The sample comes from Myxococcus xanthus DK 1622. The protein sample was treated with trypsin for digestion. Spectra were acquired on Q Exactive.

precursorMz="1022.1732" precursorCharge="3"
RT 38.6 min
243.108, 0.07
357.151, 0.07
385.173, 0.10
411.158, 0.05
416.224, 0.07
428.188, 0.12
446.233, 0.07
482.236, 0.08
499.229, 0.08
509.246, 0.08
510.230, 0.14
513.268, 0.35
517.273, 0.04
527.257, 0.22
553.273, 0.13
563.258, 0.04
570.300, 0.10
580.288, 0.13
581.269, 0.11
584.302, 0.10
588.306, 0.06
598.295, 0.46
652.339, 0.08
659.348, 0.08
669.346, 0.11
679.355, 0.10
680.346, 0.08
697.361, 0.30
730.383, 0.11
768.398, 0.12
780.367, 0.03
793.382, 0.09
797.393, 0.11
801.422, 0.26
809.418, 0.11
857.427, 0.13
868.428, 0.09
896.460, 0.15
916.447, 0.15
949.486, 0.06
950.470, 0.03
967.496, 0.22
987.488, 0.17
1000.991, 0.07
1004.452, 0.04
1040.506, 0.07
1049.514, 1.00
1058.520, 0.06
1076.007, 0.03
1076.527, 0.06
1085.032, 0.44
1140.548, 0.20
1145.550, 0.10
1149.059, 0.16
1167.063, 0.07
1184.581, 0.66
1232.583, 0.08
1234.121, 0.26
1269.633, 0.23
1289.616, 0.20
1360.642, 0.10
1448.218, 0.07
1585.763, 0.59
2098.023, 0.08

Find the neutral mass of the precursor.
Evaluating 3 × (m/z − 1.00728) gives 3063.498 Da.

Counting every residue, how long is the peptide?
35 residues long.

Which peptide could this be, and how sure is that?
VAGGGGQAVAQAPGTEKPQAGSSAADAAAAAAAER
Confidence in the match: 0.99
Lower-ranked matches: none in contention

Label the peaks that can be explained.
1049.514 (y23^2+); 1184.581 (y26^2+); 1585.763 (y18); 598.295 (b8); 1085.032 (y24^2+); 513.268 (int(PGTEK)); 697.361 (b9); 801.422 (y9); 1234.121 (y27^2+); 1269.633 (y28^2+); 967.496 (b12); 527.257 (b7); 1140.548 (y25-NH3^2+); 1289.616 (y15); 987.488 (y11); 1149.059 (y25^2+); 896.460 (b11); 916.447 (y10); 510.230 (b7-NH3); 857.427 (y19^2+); 580.288 (b8-H2O); 768.398 (b10); 581.269 (b8-NH3); 730.383 (y8); 679.355 (b9-H2O); 570.300 (y6-H2O); 385.173 (int(PGTE)); 1360.642 (y16); 1145.550 (y13); 793.382 (y18^2+); 509.246 (b7-H2O); 2098.023 (y23); 659.348 (y7); 1232.583 (y14); 680.346 (b9-NH3); 1000.991 (y22^2+); 1040.506 (y12-H2O); 446.233 (y4); 243.108 (int(GGQ)); 1076.527 (y24-NH3^2+); 588.306 (y6); 1058.520 (y12); 949.486 (b12-H2O); 517.273 (y5); 950.470 (b12-NH3)

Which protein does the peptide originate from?
AMIN domain-containing protein (MXAN_2707, Q1D8U9), residues 146 to 180.

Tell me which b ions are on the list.
b7, b8, b9, b10, b11 and b12.